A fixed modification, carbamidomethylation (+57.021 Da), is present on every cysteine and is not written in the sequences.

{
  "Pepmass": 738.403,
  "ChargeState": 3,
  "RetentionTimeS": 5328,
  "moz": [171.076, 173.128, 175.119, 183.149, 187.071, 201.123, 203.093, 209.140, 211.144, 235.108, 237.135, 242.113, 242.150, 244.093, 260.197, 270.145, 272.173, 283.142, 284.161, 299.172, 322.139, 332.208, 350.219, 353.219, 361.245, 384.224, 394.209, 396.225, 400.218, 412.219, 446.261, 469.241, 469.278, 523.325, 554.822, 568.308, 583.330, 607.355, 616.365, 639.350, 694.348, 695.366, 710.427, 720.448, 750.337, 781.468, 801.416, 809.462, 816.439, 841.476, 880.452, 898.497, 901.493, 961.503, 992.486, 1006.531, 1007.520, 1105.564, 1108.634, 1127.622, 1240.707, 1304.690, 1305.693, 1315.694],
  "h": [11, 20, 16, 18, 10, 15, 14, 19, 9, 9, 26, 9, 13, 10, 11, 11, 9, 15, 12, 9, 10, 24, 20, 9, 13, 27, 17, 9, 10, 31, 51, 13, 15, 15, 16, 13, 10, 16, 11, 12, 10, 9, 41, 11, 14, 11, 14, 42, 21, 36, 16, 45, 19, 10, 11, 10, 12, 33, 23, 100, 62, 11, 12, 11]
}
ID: GPSGIP(ox)GLQGPAGPIGP(ox)QGLP(ox)GLK (low, 40%)
Observed mass: 2212.187 Da
Fragment annotation: y2 260.197 | y8 841.476 | y9 898.497 | y11 1108.634 | y11^2 554.822 | y12^2 583.330 | y19^2 901.493 | b3 242.113 | b5 412.219 | b8 695.366 | b10 880.452 | b13 1105.564 | b15 1315.694 | b5-H2O 394.209 | a5 384.224 | QGP internal 283.142 | GIP(ox) internal 284.161 | GLQ internal 299.172 | LQGP internal 396.225 | P(ox)GLQG internal 469.241

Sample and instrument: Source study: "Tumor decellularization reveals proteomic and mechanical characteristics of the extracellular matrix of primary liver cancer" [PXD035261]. Sample organism: Homo sapiens. The study characterizes the extracellular matrix of primary liver cancers (hepatocellular carcinoma and cholangiocarcinoma) by decellularizing tumor and adjacent liver tissue and profiling the matrix proteome, alongside mechanical testing. Tumor and adjacent non-tumor matrix scaffolds from patients were analyzed by label-free proteomics, some with repeat injections. Enzymatic digestion was performed using trypsin. MS2 spectra: HCD, acquired on Orbitrap Fusion Lumos.